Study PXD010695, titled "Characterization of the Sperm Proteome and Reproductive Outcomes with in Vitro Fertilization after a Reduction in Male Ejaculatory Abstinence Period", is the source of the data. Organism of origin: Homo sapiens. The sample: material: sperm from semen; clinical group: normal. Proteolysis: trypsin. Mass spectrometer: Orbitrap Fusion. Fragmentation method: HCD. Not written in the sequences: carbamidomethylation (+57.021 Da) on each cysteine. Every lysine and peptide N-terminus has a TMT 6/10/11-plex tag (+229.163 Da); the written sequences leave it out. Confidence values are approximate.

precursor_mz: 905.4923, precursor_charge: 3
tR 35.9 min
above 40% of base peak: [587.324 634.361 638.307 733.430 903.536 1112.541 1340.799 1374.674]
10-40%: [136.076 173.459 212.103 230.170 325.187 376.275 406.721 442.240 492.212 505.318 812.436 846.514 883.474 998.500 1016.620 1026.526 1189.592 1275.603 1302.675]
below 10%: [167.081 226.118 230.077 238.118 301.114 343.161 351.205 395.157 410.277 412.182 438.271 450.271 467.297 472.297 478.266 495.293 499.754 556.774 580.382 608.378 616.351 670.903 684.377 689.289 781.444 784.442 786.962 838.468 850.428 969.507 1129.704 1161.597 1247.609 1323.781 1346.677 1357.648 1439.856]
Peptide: ELDPQADNYVPNLLGLVEEK [0.99]
Modified residues: only the fixed ones
Theoretical neutral mass: 2713.4580 Da
Precursor error: -1.1 ppm
From protein: Outer dynein arm-docking complex subunit 3 (ODAD3, A5D8V7)
Position in protein: 487-506
Peaks accounted for:
376.275,y1+
505.318,y2+
634.361,y3+
733.430,y4+
846.514,y5+
903.536,y6+
1016.620,y7+
1129.704,y8+
1340.799,y10+
670.903,y10++
1439.856,y11+
472.297,b2+
587.324,b3+
684.377,b4+
812.436,b5+
883.474,b6+
998.500,b7+
1112.541,b8+
1275.603,b9+
1374.674,b10+
616.351,y3-H2O+
1323.781,y10-NH3+
1357.648,b10-NH3+
784.442,a5+
1247.609,a9+
1346.677,a10+
212.103,int(PN)
226.118,int(PQ)
230.077,int(DN)
301.114,int(ADN)
325.187,int(PNL)
412.182,int(DPQA)
438.271,int(PNLL)
492.212,int(DNYV)
495.293,int(PNLLG)
608.378,int(PNLLGL)
689.289,int(PQADNY)
136.076,imm(Y)
230.170,whole tag